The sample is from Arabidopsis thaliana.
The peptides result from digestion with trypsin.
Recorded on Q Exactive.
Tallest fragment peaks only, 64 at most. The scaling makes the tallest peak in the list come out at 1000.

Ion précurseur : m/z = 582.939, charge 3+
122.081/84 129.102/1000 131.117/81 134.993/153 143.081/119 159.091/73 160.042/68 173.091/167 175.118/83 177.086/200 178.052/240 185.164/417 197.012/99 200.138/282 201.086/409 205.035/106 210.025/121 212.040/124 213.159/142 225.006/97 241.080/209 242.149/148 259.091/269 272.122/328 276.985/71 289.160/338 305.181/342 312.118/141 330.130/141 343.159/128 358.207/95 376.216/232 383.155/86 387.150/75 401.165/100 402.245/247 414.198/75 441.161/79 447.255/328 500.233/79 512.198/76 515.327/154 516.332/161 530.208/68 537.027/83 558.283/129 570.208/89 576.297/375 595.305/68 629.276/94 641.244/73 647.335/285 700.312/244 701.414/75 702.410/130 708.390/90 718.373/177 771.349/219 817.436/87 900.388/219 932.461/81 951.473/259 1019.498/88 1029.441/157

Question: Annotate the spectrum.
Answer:
177.086,y2
305.181,y3
376.216,y4
447.255,y5
576.297,y6
647.335,y7
718.373,y8
242.149,b2
500.233,b4
629.276,b5
700.312,b6
771.349,b7
900.388,b8
1029.441,b9
358.207,y4-H2O
558.283,y6-H2O
272.122,int(EAA)
312.118,int(EEA-H2O)
330.130,int(EEA)
343.159,int(AAEA)
387.150,int(QEE)
401.165,int(EEAA)

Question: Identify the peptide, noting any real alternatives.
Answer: LQEEEAAEEAAEAAKSA, 0.99

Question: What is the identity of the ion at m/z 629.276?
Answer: At m/z 629.276: b5, corresponding to the first 5 residues (LQEEE), charge 1+.